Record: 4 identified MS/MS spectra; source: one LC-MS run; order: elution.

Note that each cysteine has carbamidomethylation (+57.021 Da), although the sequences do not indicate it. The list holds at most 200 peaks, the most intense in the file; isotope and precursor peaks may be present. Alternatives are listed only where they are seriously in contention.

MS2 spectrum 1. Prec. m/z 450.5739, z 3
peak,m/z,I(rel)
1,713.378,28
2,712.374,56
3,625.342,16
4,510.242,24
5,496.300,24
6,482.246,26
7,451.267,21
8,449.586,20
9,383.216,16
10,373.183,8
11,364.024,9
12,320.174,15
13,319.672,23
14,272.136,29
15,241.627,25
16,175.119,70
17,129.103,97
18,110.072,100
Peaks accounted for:
ion	m/z
y1 +R	175.12
y3 +AH	383.22
y4 +I	496.30
y5 +E	625.34
y6 +S	712.37
b2 +RD	272.14
b3 +T	373.18
b4 +H	510.24
b5(2+) +K	319.67
a4	482.25
Imm-H	110.07
b5(2+) M+1	320.17
y6 M+1	713.38
Ranked matches:
* RDTHKSEIAHR (0.99)

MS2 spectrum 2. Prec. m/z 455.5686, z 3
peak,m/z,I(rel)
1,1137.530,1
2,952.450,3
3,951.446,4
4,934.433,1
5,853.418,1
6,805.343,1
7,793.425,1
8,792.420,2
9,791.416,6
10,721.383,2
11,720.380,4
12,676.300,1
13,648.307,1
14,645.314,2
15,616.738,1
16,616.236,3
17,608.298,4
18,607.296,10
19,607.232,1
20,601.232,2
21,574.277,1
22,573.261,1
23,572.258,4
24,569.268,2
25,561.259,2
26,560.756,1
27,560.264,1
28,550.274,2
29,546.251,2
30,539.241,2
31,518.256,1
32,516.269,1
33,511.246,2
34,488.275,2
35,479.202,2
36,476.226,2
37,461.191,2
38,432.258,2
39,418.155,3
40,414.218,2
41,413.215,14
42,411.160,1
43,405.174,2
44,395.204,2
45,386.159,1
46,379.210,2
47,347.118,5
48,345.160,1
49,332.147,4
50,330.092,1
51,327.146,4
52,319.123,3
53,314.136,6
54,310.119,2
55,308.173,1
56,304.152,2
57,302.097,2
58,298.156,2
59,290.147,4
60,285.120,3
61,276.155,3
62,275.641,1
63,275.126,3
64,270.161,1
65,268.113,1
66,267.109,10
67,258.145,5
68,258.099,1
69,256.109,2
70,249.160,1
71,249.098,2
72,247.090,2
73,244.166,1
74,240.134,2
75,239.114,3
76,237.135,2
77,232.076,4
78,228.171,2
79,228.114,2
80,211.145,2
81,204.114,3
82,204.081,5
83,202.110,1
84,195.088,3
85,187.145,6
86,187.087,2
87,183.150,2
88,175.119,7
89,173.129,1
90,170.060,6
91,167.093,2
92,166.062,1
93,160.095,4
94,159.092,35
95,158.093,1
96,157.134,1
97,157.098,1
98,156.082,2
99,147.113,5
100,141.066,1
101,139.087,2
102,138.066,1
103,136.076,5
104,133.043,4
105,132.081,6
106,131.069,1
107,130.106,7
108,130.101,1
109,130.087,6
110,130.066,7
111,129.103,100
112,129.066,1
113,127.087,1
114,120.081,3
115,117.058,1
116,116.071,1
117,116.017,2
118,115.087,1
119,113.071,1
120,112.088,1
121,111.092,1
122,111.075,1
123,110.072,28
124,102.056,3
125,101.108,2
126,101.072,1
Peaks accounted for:
ion	m/z
y1 +K	147.11
y2 +E	276.16
y3 +H	413.22
y4 +H	550.27
y4(2+)	275.64
y5 +G	607.30
y5(2+)	304.15
y6 +I	720.38
y7 +A	791.42
y8 +C	951.45
y8(2+)	476.23
y9 +W	1137.53
y9(2+)	569.27
b2 +VK	228.17
b4 +WC	574.28
b5 +A	645.31
y1-18	129.10
y1-17	130.09
y2-18	258.15
y3-18	395.20
y9-18(2+)	560.26
y9-17(2+)	560.76
b2-17	211.15
int(IGH)	308.17
int(GHH)	332.15
int(CAI)	345.16
int(AIGH)	379.21
int(WCA)	418.16
int(GHHE)	461.19
int(KWCA)	546.25
Imm-K	101.11
Imm-E	102.06
Imm-H	110.07
Imm-C(cam)	133.04
Imm-W	159.09
Imm-H M+1	111.08
Imm-W M+1	160.10
y3 M+1	414.22
y9-17(2+) M+1	561.26
y5 M+1	608.30
y6 M+1	721.38
y7 M+1	792.42
y7 M+2	793.43
y8 M+1	952.45
Ranked matches:
* VKWCAIGHHEK (0.99)

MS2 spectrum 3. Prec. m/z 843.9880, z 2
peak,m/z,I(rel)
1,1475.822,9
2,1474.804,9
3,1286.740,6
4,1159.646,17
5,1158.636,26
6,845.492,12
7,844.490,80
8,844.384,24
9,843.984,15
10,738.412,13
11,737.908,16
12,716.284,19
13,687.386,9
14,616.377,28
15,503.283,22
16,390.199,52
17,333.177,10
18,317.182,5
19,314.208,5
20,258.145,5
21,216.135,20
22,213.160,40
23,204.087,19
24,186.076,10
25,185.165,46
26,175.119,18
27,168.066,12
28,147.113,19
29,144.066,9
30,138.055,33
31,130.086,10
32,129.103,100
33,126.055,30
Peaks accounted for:
ion	m/z
y1 +K	147.11
y3 +GE	333.18
y4 +G	390.20
y5 +I	503.28
y11	1158.64
y12 +K	1286.74
y13(2+) +S	687.39
y14 +T	1474.80
y14(2+)	737.91
b2 +LV	213.16
b3 +T	314.21
y1-18	129.10
y1-17	130.09
y2-18	258.15
a2	185.17
p(2+)	843.98
int(SK)	216.14
int(TSK)	317.18
y14(2+) M+1	738.41
y11 M+1	1159.65
Ranked matches:
* LVTSKGDKELLIGGEK (0.99)

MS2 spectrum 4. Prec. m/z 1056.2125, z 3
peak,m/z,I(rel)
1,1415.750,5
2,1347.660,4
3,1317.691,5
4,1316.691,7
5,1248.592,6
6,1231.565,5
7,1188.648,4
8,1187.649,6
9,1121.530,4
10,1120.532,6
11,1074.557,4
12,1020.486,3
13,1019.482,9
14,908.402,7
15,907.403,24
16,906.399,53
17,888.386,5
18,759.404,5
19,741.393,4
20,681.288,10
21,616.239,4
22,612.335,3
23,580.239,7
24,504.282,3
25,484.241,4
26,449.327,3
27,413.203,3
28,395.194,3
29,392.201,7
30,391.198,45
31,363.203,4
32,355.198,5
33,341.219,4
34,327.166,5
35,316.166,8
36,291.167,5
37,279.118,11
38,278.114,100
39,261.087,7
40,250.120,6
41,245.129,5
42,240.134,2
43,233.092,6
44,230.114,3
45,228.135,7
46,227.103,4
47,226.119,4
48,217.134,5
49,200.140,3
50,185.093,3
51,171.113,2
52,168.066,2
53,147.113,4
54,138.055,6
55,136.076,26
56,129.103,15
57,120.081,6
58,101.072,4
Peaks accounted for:
ion	m/z
y1 +K	147.11
y3 +GS	291.17
y5 +CE	580.24
y6 +T	681.29
y8 +PQ	906.40
y9 +L	1019.48
y10 +T	1120.53
y11 +Q	1248.59
y12 +V	1347.66
b2 +YN	278.11
b3 +I	391.20
b4 +L	504.28
y1-18	129.10
y8-18	888.39
y11-17	1231.57
b2-17	261.09
a2	250.12
a3	363.20
int(NI-28)	200.14
int(FP-28)	217.13
int(PQ)	226.12
int(PE)	227.10
int(NI)	228.14
int(QT)	230.11
int(FP)	245.13
int(PFA)	316.17
int(PQT)	327.17
int(NIL)	341.22
int(PEK)	355.20
int(PEKE)	484.24
int(PEKEK)	612.34
int(PQTCE)	616.24
int(PEKEKF)	759.40
Imm-Q	101.07
Imm-F	120.08
Imm-Y	136.08
b2 M+1	279.12
b3 M+1	392.20
y8 M+1	907.40
y8 M+2	908.40
y9 M+1	1020.49
y10 M+1	1121.53
Ranked matches:
* YNILPEKEKFPFALEVQTLPQTCEGSK (0.90)

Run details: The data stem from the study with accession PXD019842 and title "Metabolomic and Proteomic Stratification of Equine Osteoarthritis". Taxonomy: Equus caballus. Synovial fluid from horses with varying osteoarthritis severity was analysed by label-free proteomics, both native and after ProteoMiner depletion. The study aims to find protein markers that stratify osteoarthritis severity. Sample conditions: material: synovial fluid; extract: native (no depletion). Protease for the digest: trypsin. Mass spectrometer used: Q Exactive.